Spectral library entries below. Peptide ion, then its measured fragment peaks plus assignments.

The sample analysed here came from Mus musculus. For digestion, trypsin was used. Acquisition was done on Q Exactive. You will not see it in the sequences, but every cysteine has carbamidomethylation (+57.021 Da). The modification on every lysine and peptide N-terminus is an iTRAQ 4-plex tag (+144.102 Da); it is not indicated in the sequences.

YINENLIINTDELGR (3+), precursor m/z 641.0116
m/z: 102.0550 | I: 12 | ion: imm E
m/z: 104.0530 | I: 9
m/z: 110.0710 | I: 19
m/z: 120.0810 | I: 37
m/z: 136.0760 | I: 42 | ion: imm Y
m/z: 145.1080 | I: 26 | ion: cleaved tag
m/z: 158.0920 | I: 10 | ion: y1-NH3
m/z: 159.0910 | I: 15
m/z: 175.1190 | I: 61 | ion: y1
m/z: 199.1800 | I: 14 | ion: internal LI-CO
m/z: 226.1180 | I: 19
m/z: 227.1030 | I: 13
m/z: 227.1750 | I: 12 | ion: internal LI
m/z: 232.1420 | I: 15 | ion: y2
m/z: 243.1340 | I: 10 | ion: internal EL
m/z: 255.1450 | I: 17
m/z: 260.1370 | I: 17
m/z: 287.1350 | I: 11
m/z: 289.1610 | I: 13
m/z: 291.2140 | I: 53
m/z: 308.1730 | I: 17 | ion: b1
m/z: 312.1910 | I: 12
m/z: 345.2240 | I: 17 | ion: y3
m/z: 362.2520 | I: 15
m/z: 388.2670 | I: 25
m/z: 392.2620 | I: 18
m/z: 404.7270 | I: 10
m/z: 407.2410 | I: 15
m/z: 421.2570 | I: 18 | ion: b2
m/z: 435.2700 | I: 12
m/z: 464.2260 | I: 13
m/z: 474.2670 | I: 27 | ion: y4
m/z: 476.2610 | I: 45
m/z: 505.3470 | I: 20
m/z: 506.3100 | I: 28
m/z: 514.2780 | I: 13
m/z: 535.3010 | I: 20 | ion: b3
m/z: 542.2720 | I: 41
m/z: 577.3090 | I: 13
m/z: 589.2960 | I: 19 | ion: y5
m/z: 591.2890 | I: 10
m/z: 600.8040 | I: 10
m/z: 608.8320 | I: 14
m/z: 637.3330 | I: 27
m/z: 649.3660 | I: 11
m/z: 664.3440 | I: 37 | ion: b4
m/z: 690.3480 | I: 15 | ion: y6
m/z: 748.4360 | I: 14
m/z: 768.3700 | I: 15
m/z: 778.3850 | I: 100 | ion: b5
m/z: 787.3570 | I: 15 | ion: y7-NH3
m/z: 797.4620 | I: 10
m/z: 804.3820 | I: 58 | ion: y7
m/z: 853.4320 | I: 13
m/z: 863.4570 | I: 9
m/z: 891.4700 | I: 46 | ion: b6
m/z: 897.4120 | I: 40
m/z: 917.4700 | I: 73 | ion: y8
m/z: 953.4980 | I: 10
m/z: 1008.5220 | I: 14
m/z: 1021.5460 | I: 12
m/z: 1030.5551 | I: 14 | ion: y9
m/z: 1052.5720 | I: 12
m/z: 1136.5820 | I: 27
P(correct): 0.99

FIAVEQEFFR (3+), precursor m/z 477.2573
m/z: 101.0230 | I: 1
m/z: 101.0710 | I: 2 | ion: imm Q
m/z: 102.0550 | I: 7 | ion: imm E
m/z: 120.0810 | I: 12 | ion: imm F
m/z: 129.0550 | I: 6
m/z: 129.0660 | I: 3
m/z: 145.1080 | I: 10 | ion: cleaved tag
m/z: 154.1230 | I: 4
m/z: 158.0920 | I: 2 | ion: y1-NH3
m/z: 171.1490 | I: 11
m/z: 175.1190 | I: 11 | ion: y1
m/z: 190.0980 | I: 2
m/z: 195.0760 | I: 1
m/z: 212.1030 | I: 2
m/z: 227.1020 | I: 2
m/z: 228.1820 | I: 3
m/z: 240.0980 | I: 4
m/z: 241.0820 | I: 2
m/z: 249.1230 | I: 2
m/z: 253.1550 | I: 19
m/z: 258.1080 | I: 2
m/z: 264.1830 | I: 2 | ion: a1
m/z: 267.1490 | I: 3
m/z: 282.1700 | I: 5
m/z: 291.2150 | I: 44
m/z: 292.1780 | I: 11 | ion: b1
m/z: 299.1960 | I: 28
m/z: 305.1610 | I: 5 | ion: y2-NH3
m/z: 322.1870 | I: 9 | ion: y2
m/z: 333.1760 | I: 2
m/z: 346.1840 | I: 2
m/z: 352.1130 | I: 2
m/z: 354.6770 | I: 2 | ion: y5-H2O^2
m/z: 362.2520 | I: 100
m/z: 372.2360 | I: 2
m/z: 377.2660 | I: 2 | ion: a2
m/z: 405.2620 | I: 14 | ion: b2
m/z: 412.2670 | I: 5
m/z: 430.2770 | I: 2
m/z: 431.2780 | I: 2
m/z: 448.3030 | I: 3 | ion: a3
m/z: 452.2290 | I: 2 | ion: y3-NH3
m/z: 459.2680 | I: 6
m/z: 460.2500 | I: 4
m/z: 469.2560 | I: 14 | ion: y3
m/z: 474.2950 | I: 2
m/z: 475.2960 | I: 2
m/z: 511.3370 | I: 2
m/z: 512.3390 | I: 2
m/z: 529.3470 | I: 1
m/z: 547.3730 | I: 2 | ion: a4
m/z: 575.3680 | I: 8 | ion: b4
m/z: 580.2880 | I: 2 | ion: y4-H2O
m/z: 598.2980 | I: 12 | ion: y4
m/z: 691.3210 | I: 2
m/z: 696.3690 | I: 3
m/z: 704.4090 | I: 2 | ion: b5
m/z: 708.3450 | I: 1 | ion: y5-H2O
m/z: 709.3310 | I: 8 | ion: y5-NH3
m/z: 726.3570 | I: 8 | ion: y5
m/z: 820.3640 | I: 5
m/z: 837.3880 | I: 3 | ion: y6-H2O
m/z: 838.3810 | I: 1 | ion: y6-NH3
m/z: 855.4000 | I: 3 | ion: y6
P(correct): 0.99

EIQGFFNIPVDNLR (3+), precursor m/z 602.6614
m/z: 120.0810 | I: 47 | ion: imm F
m/z: 136.0760 | I: 4
m/z: 145.1090 | I: 6 | ion: cleaved tag
m/z: 169.1330 | I: 11 | ion: internal PV-CO
m/z: 175.1190 | I: 13 | ion: y1
m/z: 197.1290 | I: 4 | ion: internal PV
m/z: 200.1390 | I: 4 | ion: internal NI-CO
m/z: 203.1390 | I: 2
m/z: 228.0510 | I: 2
m/z: 228.1340 | I: 3 | ion: internal NI
m/z: 230.0770 | I: 2 | ion: internal DN
m/z: 243.1340 | I: 2
m/z: 246.1570 | I: 4 | ion: a1
m/z: 262.1180 | I: 11 | ion: internal FN
m/z: 271.1760 | I: 2 | ion: y2-NH3
m/z: 273.1680 | I: 3
m/z: 274.1520 | I: 11 | ion: b1
m/z: 288.2030 | I: 4 | ion: y2
m/z: 291.2150 | I: 15
m/z: 312.1550 | I: 3 | ion: internal PVD
m/z: 313.1410 | I: 4
m/z: 328.1330 | I: 5
m/z: 329.1340 | I: 6
m/z: 341.1350 | I: 5
m/z: 357.2000 | I: 14 | ion: y6^2
m/z: 385.2200 | I: 4 | ion: y3-NH3
m/z: 387.2360 | I: 12 | ion: b2
m/z: 399.1690 | I: 3
m/z: 400.1710 | I: 6
m/z: 402.2460 | I: 21 | ion: y3
m/z: 404.2980 | I: 6
m/z: 422.2550 | I: 7
m/z: 426.1990 | I: 3 | ion: internal PVDN
m/z: 430.2560 | I: 2
m/z: 470.1780 | I: 5
m/z: 473.2460 | I: 5
m/z: 487.2990 | I: 3 | ion: a3
m/z: 501.3220 | I: 2
m/z: 515.2940 | I: 19 | ion: b3
m/z: 515.3350 | I: 2
m/z: 517.2730 | I: 18 | ion: y4
m/z: 520.7890 | I: 2
m/z: 539.2840 | I: 3 | ion: internal PVDNL
m/z: 543.3410 | I: 2
m/z: 551.2970 | I: 3
m/z: 572.3160 | I: 38 | ion: b4
m/z: 574.2930 | I: 2
m/z: 616.3410 | I: 18 | ion: y5
m/z: 622.3320 | I: 6
m/z: 657.3850 | I: 2
m/z: 691.3900 | I: 20 | ion: a5
m/z: 696.3680 | I: 7 | ion: y6-NH3
m/z: 713.3940 | I: 100 | ion: y6
m/z: 719.3850 | I: 35 | ion: b5
m/z: 735.4200 | I: 3
m/z: 826.4780 | I: 3 | ion: y7
m/z: 838.4590 | I: 4 | ion: a6
m/z: 866.4530 | I: 13 | ion: b6
m/z: 935.4770 | I: 2
m/z: 940.5170 | I: 3 | ion: y8
m/z: 960.4900 | I: 2
m/z: 963.4750 | I: 2 | ion: b7-NH3
m/z: 980.4960 | I: 20 | ion: b7
m/z: 1059.5250 | I: 6
P(correct): 0.99

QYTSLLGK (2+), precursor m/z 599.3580
m/z: 110.0710 | I: 28
m/z: 120.0810 | I: 12
m/z: 133.0430 | I: 11
m/z: 136.0760 | I: 16 | ion: imm Y
m/z: 145.1080 | I: 66 | ion: cleaved tag
m/z: 145.1140 | I: 14
m/z: 158.0920 | I: 16
m/z: 159.0920 | I: 8
m/z: 161.1040 | I: 9
m/z: 163.1190 | I: 12
m/z: 175.1190 | I: 60
m/z: 202.1280 | I: 8
m/z: 218.1610 | I: 27
m/z: 228.1820 | I: 9
m/z: 245.1720 | I: 14 | ion: a1
m/z: 246.1560 | I: 42
m/z: 273.1670 | I: 41 | ion: b1
m/z: 291.2150 | I: 57 | ion: y1
m/z: 308.1730 | I: 18
m/z: 318.1230 | I: 23
m/z: 331.1730 | I: 17
m/z: 335.1490 | I: 51
m/z: 340.1670 | I: 7
m/z: 348.2360 | I: 70 | ion: y2
m/z: 359.2410 | I: 26
m/z: 374.2520 | I: 18
m/z: 436.2290 | I: 8 | ion: b2
m/z: 458.3100 | I: 16
m/z: 460.2160 | I: 17
m/z: 461.3210 | I: 44 | ion: y3
m/z: 471.2320 | I: 7
m/z: 487.3370 | I: 12
m/z: 508.2660 | I: 17
m/z: 515.2940 | I: 7
m/z: 519.2690 | I: 11 | ion: b3-H2O
m/z: 566.8160 | I: 37
m/z: 574.4040 | I: 18 | ion: y4
m/z: 587.3530 | I: 20
m/z: 590.8450 | I: 25 | ion: prec-NH3^2
m/z: 594.2310 | I: 7
m/z: 606.3050 | I: 9 | ion: b4-H2O
m/z: 611.2600 | I: 33
m/z: 618.3030 | I: 8
m/z: 624.3120 | I: 11 | ion: b4
m/z: 646.2940 | I: 10
m/z: 661.4380 | I: 22 | ion: y5
m/z: 673.4160 | I: 7
m/z: 690.2810 | I: 10
m/z: 719.3840 | I: 12 | ion: b5-H2O
m/z: 737.3360 | I: 8
m/z: 737.4030 | I: 11 | ion: b5
m/z: 740.3040 | I: 28
m/z: 762.4860 | I: 27 | ion: y6
m/z: 839.3720 | I: 44
m/z: 925.5490 | I: 30 | ion: y7
m/z: 940.5220 | I: 10
m/z: 952.4550 | I: 46
m/z: 988.5210 | I: 12
m/z: 1009.4760 | I: 10
m/z: 1035.5959 | I: 9
m/z: 1036.5880 | I: 19
m/z: 1052.5070 | I: 9
m/z: 1053.5020 | I: 100
m/z: 1053.6110 | I: 43
P(correct): 0.99